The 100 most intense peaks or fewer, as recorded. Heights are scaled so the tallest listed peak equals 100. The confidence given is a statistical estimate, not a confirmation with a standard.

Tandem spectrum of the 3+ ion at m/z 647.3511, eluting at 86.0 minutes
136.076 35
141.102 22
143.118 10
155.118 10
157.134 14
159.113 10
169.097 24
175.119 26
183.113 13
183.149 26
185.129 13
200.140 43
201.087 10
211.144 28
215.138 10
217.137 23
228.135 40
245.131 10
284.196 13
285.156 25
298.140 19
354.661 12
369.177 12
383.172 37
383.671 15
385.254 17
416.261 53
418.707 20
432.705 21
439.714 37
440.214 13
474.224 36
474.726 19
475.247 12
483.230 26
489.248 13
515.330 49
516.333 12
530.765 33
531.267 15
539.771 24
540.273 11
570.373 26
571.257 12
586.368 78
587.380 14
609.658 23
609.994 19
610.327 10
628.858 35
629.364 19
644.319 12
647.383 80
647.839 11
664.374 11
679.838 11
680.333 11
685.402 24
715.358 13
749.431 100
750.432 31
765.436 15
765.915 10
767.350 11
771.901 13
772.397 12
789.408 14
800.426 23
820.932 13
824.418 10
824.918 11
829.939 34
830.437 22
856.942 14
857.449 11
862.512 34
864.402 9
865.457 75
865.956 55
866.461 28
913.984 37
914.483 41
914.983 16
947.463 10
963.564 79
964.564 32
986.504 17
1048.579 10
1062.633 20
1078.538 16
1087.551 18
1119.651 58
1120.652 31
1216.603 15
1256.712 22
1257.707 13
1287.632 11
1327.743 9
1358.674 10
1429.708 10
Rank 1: no reliable match
Neutral mass: 1939.031 Da

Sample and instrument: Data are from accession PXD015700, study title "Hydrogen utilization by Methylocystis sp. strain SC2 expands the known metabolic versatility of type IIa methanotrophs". Organism of origin: Methylocystis hydrogenophila. Experimental condition: strain: SC2; material: cells. The proteins had been digested by trypsin. The instrument used was Q Exactive.